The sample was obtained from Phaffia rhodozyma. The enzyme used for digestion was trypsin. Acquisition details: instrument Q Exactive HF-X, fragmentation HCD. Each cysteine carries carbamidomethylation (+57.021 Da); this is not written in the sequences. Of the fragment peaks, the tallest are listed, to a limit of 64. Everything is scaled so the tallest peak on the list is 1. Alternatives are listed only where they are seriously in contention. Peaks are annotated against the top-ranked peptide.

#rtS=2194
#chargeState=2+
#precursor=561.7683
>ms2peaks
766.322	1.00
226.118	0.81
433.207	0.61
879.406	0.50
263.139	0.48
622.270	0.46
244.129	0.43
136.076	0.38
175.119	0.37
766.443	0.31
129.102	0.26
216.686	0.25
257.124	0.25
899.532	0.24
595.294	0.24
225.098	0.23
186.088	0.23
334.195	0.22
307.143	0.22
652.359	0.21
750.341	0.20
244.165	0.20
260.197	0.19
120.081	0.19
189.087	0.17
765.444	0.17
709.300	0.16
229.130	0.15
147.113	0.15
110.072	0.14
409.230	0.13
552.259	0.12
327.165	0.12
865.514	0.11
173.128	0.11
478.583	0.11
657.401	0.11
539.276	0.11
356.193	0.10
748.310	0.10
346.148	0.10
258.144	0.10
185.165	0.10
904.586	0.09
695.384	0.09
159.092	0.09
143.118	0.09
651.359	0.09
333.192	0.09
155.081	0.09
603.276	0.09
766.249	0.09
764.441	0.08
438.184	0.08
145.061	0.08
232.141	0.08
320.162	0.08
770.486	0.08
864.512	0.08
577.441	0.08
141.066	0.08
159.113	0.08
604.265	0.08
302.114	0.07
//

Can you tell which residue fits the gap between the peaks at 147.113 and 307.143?
Gap 160.030: cysteine (C) with carbamidomethylation, residue mass 160.031.

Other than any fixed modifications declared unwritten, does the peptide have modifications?
Modifications to report: none.

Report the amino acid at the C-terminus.
Lysine (K)

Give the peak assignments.
y1-H2O (129.102), b2 (145.061), y1 (147.113), b3-H2O (226.118), b3 (244.129), LGS internal (258.144), y2 (307.143), y6-H2O 2+ (346.148), y3 (438.184), y5 (622.270), y6 (709.300), y7-H2O (748.310), y7 (766.322), y8 (879.406)

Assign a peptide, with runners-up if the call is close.
* GSVLGSPSMCK	0.99
Likely interfering peptide: GGAAVILEPHR, 2+, precursor 560.32. Ions: y1 (175.119), b3 (186.088), b4 (257.124), b5 (356.193), y3 (409.230), y5 (651.359), y6 (764.441)